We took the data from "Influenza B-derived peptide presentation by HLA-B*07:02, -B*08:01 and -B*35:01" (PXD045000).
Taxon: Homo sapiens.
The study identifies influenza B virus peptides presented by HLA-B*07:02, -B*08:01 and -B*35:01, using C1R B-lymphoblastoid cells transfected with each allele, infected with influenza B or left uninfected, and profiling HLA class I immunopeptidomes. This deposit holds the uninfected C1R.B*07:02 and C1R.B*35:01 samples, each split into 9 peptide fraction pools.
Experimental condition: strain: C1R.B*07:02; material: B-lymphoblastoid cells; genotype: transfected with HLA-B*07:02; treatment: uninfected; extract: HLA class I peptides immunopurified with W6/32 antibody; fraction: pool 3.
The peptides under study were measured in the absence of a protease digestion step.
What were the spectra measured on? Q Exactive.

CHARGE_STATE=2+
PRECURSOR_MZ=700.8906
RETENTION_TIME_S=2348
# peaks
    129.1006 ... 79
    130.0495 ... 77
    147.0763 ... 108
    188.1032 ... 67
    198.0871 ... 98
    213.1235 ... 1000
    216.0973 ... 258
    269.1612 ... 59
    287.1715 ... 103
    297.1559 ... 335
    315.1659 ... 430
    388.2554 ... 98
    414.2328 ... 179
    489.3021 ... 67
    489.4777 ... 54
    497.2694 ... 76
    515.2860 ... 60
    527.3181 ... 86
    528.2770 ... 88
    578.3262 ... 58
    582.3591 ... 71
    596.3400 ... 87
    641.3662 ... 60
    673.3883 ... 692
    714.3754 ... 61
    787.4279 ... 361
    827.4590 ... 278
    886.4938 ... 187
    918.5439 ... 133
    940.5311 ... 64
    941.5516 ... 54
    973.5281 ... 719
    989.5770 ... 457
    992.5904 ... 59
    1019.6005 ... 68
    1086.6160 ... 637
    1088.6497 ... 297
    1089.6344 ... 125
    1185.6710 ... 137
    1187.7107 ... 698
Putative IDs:
1. NTVISVNPSTKLQ [99%]
Modifications: none; Chemical formula: C60H105N17O21; Precursor mass error: -0.3 ppm; Matched intensity: 56%; Cleavages seen: 9 of 12; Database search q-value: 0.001; Protein match: Vascular cell adhesion protein 1 (VCAM1, P19320); Location: 225-237; Order taken from the database: N1-T2, P8-S9, K11-L12
Peak identities: 130.0495 -> y1-NH3 | 147.0763 -> y1 | 188.1032 -> a2 | 198.0871 -> b2-H2O | 216.0973 -> b2 | 287.1715 -> a3 | 297.1559 -> b3-H2O | 315.1659 -> b3 | 388.2554 -> y3 | 414.2328 -> int. ISVN | 489.3021 -> y4 | 497.2694 -> b5-H2O | 515.2860 -> b5 | 527.3181 -> int. PSTKL | 596.3400 -> b6-H2O | 673.3883 -> y6 | 787.4279 -> y7 | 886.4938 -> y8 | 973.5281 -> y9 | 1086.6160 -> y10 | 1185.6710 -> y11